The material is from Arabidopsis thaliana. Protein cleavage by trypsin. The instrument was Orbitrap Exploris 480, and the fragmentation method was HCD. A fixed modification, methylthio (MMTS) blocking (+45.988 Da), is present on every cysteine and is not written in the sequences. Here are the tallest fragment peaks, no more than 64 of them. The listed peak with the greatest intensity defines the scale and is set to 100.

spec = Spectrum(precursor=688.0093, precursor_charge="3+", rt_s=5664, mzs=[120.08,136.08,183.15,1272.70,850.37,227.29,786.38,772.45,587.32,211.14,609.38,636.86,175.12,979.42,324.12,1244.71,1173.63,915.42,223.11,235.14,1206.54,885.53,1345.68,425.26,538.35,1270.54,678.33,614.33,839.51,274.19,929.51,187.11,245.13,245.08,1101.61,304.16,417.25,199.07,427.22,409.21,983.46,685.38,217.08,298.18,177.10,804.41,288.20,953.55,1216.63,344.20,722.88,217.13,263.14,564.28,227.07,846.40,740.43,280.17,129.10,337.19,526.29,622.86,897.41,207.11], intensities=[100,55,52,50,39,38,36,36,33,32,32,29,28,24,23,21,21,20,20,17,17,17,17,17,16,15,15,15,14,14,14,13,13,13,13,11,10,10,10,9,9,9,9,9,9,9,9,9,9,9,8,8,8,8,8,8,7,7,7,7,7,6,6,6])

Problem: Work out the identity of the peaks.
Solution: 175.12 (y1 +R) | 288.20 (y2 +L) | 425.26 (y3 +H) | 538.35 (y4 +I) | 609.38 (y5 +A) | 772.45 (y6 +Y) | 885.53 (y7 +L) | 1101.61 (y9 +SE) | 1216.63 (y10 +D) | 1345.68 (y11 +E) | 722.88 (y12 2+ +V) | 804.41 (y13 2+ +Y) | 245.08 (b2 +ED) | 846.40 (b7) | 227.07 (b2-H2O) | 324.12 (b3-H2O) | 217.08 (a2) | 136.08 (Y immonium)

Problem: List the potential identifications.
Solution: EDPLYVEDSELYAIHLR
Confidence: 99%
Alternative assignments: -

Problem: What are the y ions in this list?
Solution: y1, y2, y3, y4, y5, y6, y7, y9, y10, y11, y12 and y13.

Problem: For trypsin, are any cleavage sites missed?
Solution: There are none.